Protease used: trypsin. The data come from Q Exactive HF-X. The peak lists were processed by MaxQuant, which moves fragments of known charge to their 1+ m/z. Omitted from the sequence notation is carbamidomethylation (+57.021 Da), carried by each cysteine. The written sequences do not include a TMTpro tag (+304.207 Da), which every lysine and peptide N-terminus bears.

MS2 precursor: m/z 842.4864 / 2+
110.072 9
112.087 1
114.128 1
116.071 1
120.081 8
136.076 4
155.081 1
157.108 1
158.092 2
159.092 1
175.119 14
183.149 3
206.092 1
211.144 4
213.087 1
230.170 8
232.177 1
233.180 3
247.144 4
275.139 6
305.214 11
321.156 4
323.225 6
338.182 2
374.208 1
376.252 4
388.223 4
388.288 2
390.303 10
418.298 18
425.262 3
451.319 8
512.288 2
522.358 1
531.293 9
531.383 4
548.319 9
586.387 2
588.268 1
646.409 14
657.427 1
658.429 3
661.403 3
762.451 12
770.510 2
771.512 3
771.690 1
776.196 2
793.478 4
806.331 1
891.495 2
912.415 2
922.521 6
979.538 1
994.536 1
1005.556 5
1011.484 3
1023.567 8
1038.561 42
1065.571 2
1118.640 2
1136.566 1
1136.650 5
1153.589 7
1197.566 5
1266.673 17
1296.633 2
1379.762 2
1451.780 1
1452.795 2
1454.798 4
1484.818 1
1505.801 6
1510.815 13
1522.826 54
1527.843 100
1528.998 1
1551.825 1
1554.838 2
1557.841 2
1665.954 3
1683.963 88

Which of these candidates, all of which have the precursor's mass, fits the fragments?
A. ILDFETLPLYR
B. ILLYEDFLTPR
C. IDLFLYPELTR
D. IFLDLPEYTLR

A, which is ILDFETLPLYR.

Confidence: high
Assignments: 1683.963 is prec | 1038.561 is y_8 | 418.298 is b_1 | 1266.673 is y_10 | 646.409 is b_3 | 175.119 is y_1 | 762.451 is y_6 | 305.214 is intact tag | 390.303 is a_1 | 531.293 is y_4-NH3 | 548.319 is y_4 | 1023.567 is b_6 | 120.081 is Imm-F | 1153.589 is y_9 | 922.521 is b_5 | 1136.650 is b_7 | 1005.556 is b_6-H2O | 136.076 is Imm-Y | 321.156 is y_2-NH3 | 531.383 is b_2 | 793.478 is b_4 | 661.403 is y_5 | 1118.640 is b_7-H2O | 891.495 is y_7 | 158.092 is y_1-NH3 | 338.182 is y_2 | 374.208 is int(PLY) | 112.087 is Imm-R-NH3 | 1136.566 is y_9-NH3 | 157.108 is y_1-H2O